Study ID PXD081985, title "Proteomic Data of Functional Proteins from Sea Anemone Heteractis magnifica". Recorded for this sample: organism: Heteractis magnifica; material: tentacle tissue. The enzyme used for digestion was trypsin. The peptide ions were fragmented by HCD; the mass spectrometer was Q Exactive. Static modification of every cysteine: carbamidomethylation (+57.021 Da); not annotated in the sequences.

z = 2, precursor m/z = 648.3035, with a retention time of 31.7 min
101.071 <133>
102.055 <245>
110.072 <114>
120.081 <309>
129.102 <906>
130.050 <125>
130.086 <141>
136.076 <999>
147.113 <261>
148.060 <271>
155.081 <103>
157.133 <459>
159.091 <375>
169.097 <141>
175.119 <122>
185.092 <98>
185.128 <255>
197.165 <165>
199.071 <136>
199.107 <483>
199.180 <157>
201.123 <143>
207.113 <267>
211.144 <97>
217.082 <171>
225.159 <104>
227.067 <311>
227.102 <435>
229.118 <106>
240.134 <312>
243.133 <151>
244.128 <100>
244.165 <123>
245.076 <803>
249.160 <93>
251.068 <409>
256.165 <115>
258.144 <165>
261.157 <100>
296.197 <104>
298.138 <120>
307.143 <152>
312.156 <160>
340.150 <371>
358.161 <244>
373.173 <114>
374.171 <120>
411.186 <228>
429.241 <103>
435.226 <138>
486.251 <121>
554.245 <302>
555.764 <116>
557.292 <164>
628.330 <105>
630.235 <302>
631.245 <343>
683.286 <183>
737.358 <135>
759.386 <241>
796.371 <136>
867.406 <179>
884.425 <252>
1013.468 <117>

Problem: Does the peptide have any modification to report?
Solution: The answer is no.

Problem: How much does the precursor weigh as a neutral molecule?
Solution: Applying (m/z − 1.00728) × 2 yields 1294.592 Da.

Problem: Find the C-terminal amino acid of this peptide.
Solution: Glutamate, E.

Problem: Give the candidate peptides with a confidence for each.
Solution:
1) EDLAALEKDYE, 0.99

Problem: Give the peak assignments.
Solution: 102.06 -> a1+, 130.05 -> y1-H2O+, 136.08 -> imm(Y), 148.06 -> y1+, 217.08 -> a2+, 227.07 -> b2-H2O+, 245.08 -> b2+, 256.17 -> internal LAA, 340.15 -> b3-H2O+, 358.16 -> b3+, 373.17 -> internal EKD, 411.19 -> b4-H2O+, 486.25 -> internal LEKD, 554.25 -> y4+, 683.29 -> y5+, 796.37 -> y6+, 867.41 -> y7+

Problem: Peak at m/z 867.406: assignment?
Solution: m/z 867.406, ion y7+, the last 7 residues (ALEKDYE), charge 1+.

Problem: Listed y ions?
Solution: y1, y4, y5, y6 and y7.

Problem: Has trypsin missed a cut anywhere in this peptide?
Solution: Total missed: 1 (after K8).